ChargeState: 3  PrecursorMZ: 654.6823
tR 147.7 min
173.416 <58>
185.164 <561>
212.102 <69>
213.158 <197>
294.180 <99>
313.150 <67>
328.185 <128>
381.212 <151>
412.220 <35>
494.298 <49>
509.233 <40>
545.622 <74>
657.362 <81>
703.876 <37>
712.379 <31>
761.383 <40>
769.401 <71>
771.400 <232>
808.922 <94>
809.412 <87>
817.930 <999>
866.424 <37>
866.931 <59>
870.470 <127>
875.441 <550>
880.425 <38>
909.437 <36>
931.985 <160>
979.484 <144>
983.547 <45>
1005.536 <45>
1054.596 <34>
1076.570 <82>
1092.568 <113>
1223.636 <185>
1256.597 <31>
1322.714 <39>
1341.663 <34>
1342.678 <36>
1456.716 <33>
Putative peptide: unidentified

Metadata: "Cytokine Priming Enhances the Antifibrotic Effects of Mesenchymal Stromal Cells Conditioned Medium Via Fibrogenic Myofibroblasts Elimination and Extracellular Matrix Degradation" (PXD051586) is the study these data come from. The sample analysed here came from Homo sapiens. Conditioned medium concentrated on 3 kDa filters, protein quantified by Bradford, trypsin digestion; label-free LC-MS/MS on Ultimate 3000 HPLC with Orbitrap Fusion; Mascot search against human SwissProt. Recorded for this sample: strain: adipose-derived mesenchymal stromal cells; material: conditioned medium; treatment: none (resting); extract: proteins retained on 3 kDa filter. Digest: trypsin. These spectra were measured on Orbitrap Fusion.